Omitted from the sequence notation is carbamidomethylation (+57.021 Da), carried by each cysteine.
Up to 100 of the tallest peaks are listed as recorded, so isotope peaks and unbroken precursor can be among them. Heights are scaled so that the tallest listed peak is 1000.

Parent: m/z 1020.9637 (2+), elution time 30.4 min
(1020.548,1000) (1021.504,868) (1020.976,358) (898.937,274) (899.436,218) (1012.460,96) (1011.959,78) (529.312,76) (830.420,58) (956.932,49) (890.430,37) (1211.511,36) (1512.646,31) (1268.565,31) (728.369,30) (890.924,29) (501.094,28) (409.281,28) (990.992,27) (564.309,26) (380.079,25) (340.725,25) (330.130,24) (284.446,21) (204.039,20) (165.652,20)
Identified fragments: 529.312: y4, 728.369: y11++, 830.420: y6, 890.430: y14-NH3++, 890.924: y14-NH3++ isotope, 898.937: y14++, 899.436: y14++ isotope, 1011.959: precursor-H2O++, 1012.460: precursor-H2O++ isotope, 1020.976: precursor++, 1211.511: b10, 1512.646: b12
Sequence: EDPEDRKPEDWDERPK
Confidence in the match: probable
Other contenders: -
PTMs: none | Formula: C86H129N25O33 | Calculated mass: 2039.9185 Da | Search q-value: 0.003 | Measured neutral mass: 2039.913 Da | Order taken from the database: E1-D2, P3-D5, R6-D10, W11-D12, E13-K16

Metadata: The origin of the sample is Homo sapiens. Peptides were generated by digestion with trypsin. The experiment used Orbitrap Fusion Lumos as its mass spectrometer.